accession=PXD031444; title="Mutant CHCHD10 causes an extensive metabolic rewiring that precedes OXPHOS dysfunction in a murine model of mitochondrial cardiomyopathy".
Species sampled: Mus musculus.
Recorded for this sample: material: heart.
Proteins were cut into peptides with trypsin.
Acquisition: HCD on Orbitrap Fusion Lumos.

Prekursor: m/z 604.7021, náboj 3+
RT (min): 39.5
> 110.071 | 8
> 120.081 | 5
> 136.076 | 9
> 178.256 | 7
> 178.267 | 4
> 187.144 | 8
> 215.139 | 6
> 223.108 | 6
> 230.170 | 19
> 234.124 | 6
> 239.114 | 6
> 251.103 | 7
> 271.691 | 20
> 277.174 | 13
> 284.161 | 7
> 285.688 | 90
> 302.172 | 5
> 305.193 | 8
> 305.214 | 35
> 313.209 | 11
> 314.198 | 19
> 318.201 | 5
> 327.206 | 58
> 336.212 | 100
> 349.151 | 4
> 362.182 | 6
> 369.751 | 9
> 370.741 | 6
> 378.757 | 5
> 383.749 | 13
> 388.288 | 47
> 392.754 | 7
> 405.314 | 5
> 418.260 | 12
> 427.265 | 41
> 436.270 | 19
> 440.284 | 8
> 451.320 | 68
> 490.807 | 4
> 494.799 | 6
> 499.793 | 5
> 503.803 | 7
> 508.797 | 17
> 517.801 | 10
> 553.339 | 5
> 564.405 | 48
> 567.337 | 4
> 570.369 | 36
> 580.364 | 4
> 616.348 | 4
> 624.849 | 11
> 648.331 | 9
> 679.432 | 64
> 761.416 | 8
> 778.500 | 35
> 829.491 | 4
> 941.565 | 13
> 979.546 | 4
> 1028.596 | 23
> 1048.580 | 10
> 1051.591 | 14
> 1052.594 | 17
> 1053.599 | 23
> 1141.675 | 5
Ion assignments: 451.320 y1, 564.405 y2, 679.432 y3, 778.500 y4, 941.565 y5, 1028.596 y6, 1141.675 y7, 570.369 b2, 285.688 b2++, 336.212 b3++, 392.754 b4++, 436.270 b5++, 517.801 b6++, 567.337 b7++, 624.849 b8++, 553.339 b2-NH3, 277.174 b2-NH3++, 327.206 b3-H2O++, 383.749 b4-H2O++, 427.265 b5-H2O++, 508.797 b6-H2O++, 405.314 a1, 187.144 TL-CO internal, 215.139 TL internal, 223.108 SY-CO internal, 239.114 HT internal, 251.103 SY internal, 284.161 TLS-H2O internal, 302.172 TLS internal, 110.071 imm. H, 136.076 imm. Y, 305.214 intact tag
First choice: (tmtpro)-KHTLSYVDIK(tmtpro)
Confidence: high, 85%
Not ruled out: K(tmtpro)HTLSYVDIK(tmtpro) (very low, 15%)
PTMs: a TMTpro tag on the N-terminus and a TMTpro tag on K10 | Backbone bonds with an ion: 8 of 9 | Source protein: Succinate dehydrogenase [ubiquinone] flavoprotein subunit, mitochondrial (Sdha, Q8K2B3) | Species: Mus musculus | Order taken from the database: K1-H2